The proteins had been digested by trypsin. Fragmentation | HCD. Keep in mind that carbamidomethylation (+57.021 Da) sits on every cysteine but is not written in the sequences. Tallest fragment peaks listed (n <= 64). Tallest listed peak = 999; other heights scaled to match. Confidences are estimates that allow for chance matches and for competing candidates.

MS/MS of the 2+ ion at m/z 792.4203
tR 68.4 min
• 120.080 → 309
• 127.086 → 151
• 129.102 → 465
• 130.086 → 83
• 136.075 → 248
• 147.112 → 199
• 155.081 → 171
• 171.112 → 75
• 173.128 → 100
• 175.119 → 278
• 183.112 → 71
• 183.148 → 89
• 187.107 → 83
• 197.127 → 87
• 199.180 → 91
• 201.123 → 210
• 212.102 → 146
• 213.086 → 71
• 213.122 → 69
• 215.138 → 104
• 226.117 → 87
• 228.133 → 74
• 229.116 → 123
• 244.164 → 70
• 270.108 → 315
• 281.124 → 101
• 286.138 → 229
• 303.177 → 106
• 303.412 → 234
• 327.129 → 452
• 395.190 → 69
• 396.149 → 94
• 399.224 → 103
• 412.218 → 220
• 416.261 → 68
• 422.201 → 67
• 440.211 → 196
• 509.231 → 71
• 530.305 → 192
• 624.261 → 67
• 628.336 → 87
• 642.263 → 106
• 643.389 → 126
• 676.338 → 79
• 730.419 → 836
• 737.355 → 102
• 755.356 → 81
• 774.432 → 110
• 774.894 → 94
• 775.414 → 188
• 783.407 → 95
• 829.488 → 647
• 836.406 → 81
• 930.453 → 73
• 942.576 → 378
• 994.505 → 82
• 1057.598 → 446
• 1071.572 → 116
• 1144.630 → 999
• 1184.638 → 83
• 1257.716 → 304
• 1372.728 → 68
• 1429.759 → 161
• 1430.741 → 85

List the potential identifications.
GPGDLSDLVSLNIQR
Reliability: secure, 99%

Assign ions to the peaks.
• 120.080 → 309 ?
• 127.086 → 151 a2
• 129.102 → 465 ?
• 130.086 → 83 ?
• 136.075 → 248 ?
• 147.112 → 199 ?
• 155.081 → 171 b2
• 171.112 → 75 ?
• 173.128 → 100 internal LS-CO
• 175.119 → 278 y1
• 183.112 → 71 internal LS-H2O
• 183.148 → 89 ?
• 187.107 → 83 internal VS
• 197.127 → 87 ?
• 199.180 → 91 ?
• 201.123 → 210 internal LS
• 212.102 → 146 b3
• 213.086 → 71 ?
• 213.122 → 69 ?
• 215.138 → 104 ?
• 226.117 → 87 ?
• 228.133 → 74 internal LN
• 229.116 → 123 internal DL
• 244.164 → 70 ?
• 270.108 → 315 internal PGD
• 281.124 → 101 ?
• 286.138 → 229 internal GDL
• 303.177 → 106 y2
• 303.412 → 234 ?
• 327.129 → 452 b4
• 395.190 → 69 ?
• 396.149 → 94 ?
• 399.224 → 103 ?
• 412.218 → 220 a5
• 416.261 → 68 y3
• 422.201 → 67 b5-H2O
• 440.211 → 196 b5
• 509.231 → 71 b6-H2O
• 530.305 → 192 y4
• 624.261 → 67 b7-H2O
• 628.336 → 87 ?
• 642.263 → 106 ?
• 643.389 → 126 y5
• 676.338 → 79 ?
• 730.419 → 836 y6
• 737.355 → 102 ?
• 755.356 → 81 b8
• 774.432 → 110 ?
• 774.894 → 94 ?
• 775.414 → 188 ?
• 783.407 → 95 ?
• 829.488 → 647 y7
• 836.406 → 81 b9-H2O
• 930.453 → 73 ?
• 942.576 → 378 y8
• 994.505 → 82 ?
• 1057.598 → 446 y9
• 1071.572 → 116 ?
• 1144.630 → 999 y10
• 1184.638 → 83 ?
• 1257.716 → 304 y11
• 1372.728 → 68 y12
• 1429.759 → 161 y13
• 1430.741 → 85 ?

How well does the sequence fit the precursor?
The calculated value is m/z 792.4230, and the resulting error is -3.4 ppm.